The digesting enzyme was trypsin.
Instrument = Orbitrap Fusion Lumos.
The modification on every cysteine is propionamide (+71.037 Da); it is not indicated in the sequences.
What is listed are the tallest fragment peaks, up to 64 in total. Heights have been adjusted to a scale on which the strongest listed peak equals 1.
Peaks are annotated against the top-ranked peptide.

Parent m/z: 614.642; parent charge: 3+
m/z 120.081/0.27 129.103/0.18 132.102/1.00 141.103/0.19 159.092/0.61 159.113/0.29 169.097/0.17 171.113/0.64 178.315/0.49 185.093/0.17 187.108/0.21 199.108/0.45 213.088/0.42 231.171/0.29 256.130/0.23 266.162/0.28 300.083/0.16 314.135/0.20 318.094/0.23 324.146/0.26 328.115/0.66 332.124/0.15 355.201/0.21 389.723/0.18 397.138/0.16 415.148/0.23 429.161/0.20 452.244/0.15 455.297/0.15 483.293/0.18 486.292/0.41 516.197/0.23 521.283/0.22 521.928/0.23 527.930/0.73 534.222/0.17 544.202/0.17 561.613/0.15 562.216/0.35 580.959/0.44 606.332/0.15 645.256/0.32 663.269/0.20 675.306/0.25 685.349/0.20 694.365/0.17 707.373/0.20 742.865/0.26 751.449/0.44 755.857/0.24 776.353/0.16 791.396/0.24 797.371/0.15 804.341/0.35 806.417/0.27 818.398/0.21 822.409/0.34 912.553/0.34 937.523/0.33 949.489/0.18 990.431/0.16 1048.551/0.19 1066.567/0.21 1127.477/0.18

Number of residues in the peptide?
It has 16 residues.

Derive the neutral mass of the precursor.
(m/z − 1.00728) × 3 = 1840.904 Da.

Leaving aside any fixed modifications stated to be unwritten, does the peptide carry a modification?
No, none to report.

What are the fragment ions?
132.102: y1 +L
231.171: y2 +V
486.292: y5 +PAS
751.449: y7 +HK
937.523: y8 +W
1066.567: y9 +E
707.373: y12 2+ +SFL
822.409: y14 2+ +DD
580.959: y15 3+ +P
199.108: b2 +TP
314.135: b3 +D
429.161: b4 +D
516.197: b5 +S
663.269: b6 +F
776.353: b7 +L
1048.551: y9-H2O
645.256: b6-H2O
797.371: b14-H2O 2+
171.113: a2
256.130: PAS internal
300.083: DDS-H2O internal
318.094: DDS internal
328.115: PDD internal
355.201: PASV internal
415.148: PDDS internal
452.244: WHK internal
562.216: PDDSF internal
120.081: immonium F
159.092: immonium W

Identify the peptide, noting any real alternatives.
TPDDSFLEWHKPASVL (prob. 0.99)